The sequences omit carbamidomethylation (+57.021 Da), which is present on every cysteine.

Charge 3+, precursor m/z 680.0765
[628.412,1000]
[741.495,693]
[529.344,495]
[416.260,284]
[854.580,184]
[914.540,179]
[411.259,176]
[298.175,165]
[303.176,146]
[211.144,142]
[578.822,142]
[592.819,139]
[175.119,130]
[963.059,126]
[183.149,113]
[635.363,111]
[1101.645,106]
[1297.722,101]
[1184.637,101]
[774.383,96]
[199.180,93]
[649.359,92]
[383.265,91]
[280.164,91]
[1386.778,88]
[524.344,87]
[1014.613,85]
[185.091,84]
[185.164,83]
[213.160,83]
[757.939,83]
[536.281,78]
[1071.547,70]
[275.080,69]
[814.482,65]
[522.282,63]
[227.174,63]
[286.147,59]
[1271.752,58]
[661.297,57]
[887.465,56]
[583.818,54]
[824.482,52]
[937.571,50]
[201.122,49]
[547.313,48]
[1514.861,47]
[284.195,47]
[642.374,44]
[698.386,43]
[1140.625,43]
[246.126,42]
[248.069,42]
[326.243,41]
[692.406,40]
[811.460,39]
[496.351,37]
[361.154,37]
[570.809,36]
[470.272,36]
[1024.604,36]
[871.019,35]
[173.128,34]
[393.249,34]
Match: IPSLIKDGLSCLIVLLQR (0.99)
Monoisotopic mass: 2037.2020 Da | Explained intensity: 85% | Bond coverage: 17 of 17 | Protein: HEAT repeat-containing protein 1 (HEATR1, Q9H583) | Protein's organism: Homo sapiens
Fragment annotation: 173.128: SL-CO internal, 175.119: y1+, 183.149: a2+, 185.091: PS internal, 185.164: IV-CO internal, 199.180: LI-CO internal, 201.122: SL internal, 211.144: b2+, 213.160: IV internal, 227.174: LI internal, 248.069: SC internal, 280.164: b3-H2O+, 286.147: y2-NH3+, 298.175: b3+, 303.176: y2+, 326.243: LIV internal, 361.154: LSC internal, 383.265: a4+, 393.249: b4-H2O+, 411.259: b4+, 416.260: y3+, 496.351: a5+, 524.344: b5+, 529.344: y4+, 583.818: b11-H2O++, 592.819: b11++, 628.412: y5+, 642.374: y17+++, 649.359: b12++, 741.495: y6+, 757.939: y13++, 814.482: y14++, 824.482: b8+, 854.580: y7+, 871.019: y15++, 914.540: y16++, 937.571: b9+, 963.059: y17++, 1014.613: y8+, 1024.604: b10+, 1101.645: y9+, 1184.637: b11+, 1271.752: y11+, 1297.722: b12+, 1386.778: y12+, 1514.861: y13+

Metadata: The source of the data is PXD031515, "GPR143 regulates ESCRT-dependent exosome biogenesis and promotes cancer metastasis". The analysed material came from Homo sapiens. Measured on Q Exactive.